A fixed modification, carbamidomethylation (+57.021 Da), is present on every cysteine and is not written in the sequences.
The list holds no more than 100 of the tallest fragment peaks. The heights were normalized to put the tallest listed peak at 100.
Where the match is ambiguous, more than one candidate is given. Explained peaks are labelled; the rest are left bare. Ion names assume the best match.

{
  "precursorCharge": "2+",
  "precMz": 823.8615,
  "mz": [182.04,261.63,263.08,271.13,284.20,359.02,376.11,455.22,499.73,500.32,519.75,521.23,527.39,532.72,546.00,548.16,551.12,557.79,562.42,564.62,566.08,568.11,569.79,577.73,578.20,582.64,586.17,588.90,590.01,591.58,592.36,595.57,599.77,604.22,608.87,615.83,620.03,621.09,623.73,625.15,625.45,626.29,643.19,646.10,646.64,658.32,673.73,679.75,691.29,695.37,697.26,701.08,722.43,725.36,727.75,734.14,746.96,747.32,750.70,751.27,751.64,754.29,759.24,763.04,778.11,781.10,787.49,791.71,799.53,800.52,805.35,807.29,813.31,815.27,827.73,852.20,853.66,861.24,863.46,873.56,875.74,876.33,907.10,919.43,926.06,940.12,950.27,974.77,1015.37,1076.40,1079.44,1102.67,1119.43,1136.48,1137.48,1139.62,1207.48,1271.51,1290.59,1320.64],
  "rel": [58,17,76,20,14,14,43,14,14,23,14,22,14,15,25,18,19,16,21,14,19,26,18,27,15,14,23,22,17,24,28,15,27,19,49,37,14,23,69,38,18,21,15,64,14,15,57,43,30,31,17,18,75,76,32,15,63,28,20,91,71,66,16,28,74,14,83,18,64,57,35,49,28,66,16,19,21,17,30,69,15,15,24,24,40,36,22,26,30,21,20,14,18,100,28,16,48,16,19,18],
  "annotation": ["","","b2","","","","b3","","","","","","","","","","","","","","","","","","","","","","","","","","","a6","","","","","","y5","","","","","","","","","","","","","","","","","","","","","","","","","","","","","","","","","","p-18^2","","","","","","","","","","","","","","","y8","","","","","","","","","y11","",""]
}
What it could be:
* DM[Oxidation]IAGQQM[Oxidation]DLYSSR (0.90)
PTMs: oxidation on M2 and oxidation on M8
Precursor mass error: +0.5 ppm
Cleavages seen: 4 of 13
Residues the ladder does not order: D1-M2, A4-Q6, Q7-D9, L10-R14

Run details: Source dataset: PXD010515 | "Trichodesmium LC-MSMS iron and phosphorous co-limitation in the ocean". The sample material stems from Trichodesmium erythraeum IMS101. Recorded for this sample: strain: IMS101. The proteins underwent trypsin digestion. Instrument of acquisition: Orbitrap Fusion. MS2 resolution: low (0.5 m/z tolerance).